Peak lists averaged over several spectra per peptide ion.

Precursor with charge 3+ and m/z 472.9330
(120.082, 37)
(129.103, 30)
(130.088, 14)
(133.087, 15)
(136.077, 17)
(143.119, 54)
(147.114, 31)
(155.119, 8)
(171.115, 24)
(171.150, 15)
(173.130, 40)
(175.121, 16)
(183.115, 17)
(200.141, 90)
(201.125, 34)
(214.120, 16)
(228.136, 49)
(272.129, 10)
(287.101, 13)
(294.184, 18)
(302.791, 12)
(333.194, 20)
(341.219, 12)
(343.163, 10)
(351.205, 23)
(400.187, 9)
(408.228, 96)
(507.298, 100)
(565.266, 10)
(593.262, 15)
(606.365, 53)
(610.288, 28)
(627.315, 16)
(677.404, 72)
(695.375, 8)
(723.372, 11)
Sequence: [+57.0215]-GLLNDGLAVVGGFK
How sure: very high, 98%
Monoisotopic mass: 1415.7773 Da
Cleavages seen: 10 of 13
From protein: Uncharacterized protein YqeB (yqeB, Q46808)
Protein's organism: Escherichia coli
Order not fixed by the main ion series: G1-L2, N4-G6
Fragment annotation: 507.298 y5; 408.228 y4; 200.141 a2; 677.404 y7; 143.119 int GL-CO; 606.365 y6; 228.136 b2; 120.082 imm(F); 147.114 y1; 129.103 y1-H2O; 610.288 b6-NH3; 171.115 int GL; 351.205 y3; 333.194 y3-H2O; 294.184 y2; 214.120 int VGG; 627.315 b6; 130.088 y1-NH3; 287.101 int NDG; 341.219 b3; 723.372 b7-NH3; 343.163 int LND; 400.187 int LNDG

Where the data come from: The origin of the sample is Escherichia coli. The method of fragmentation was HCD.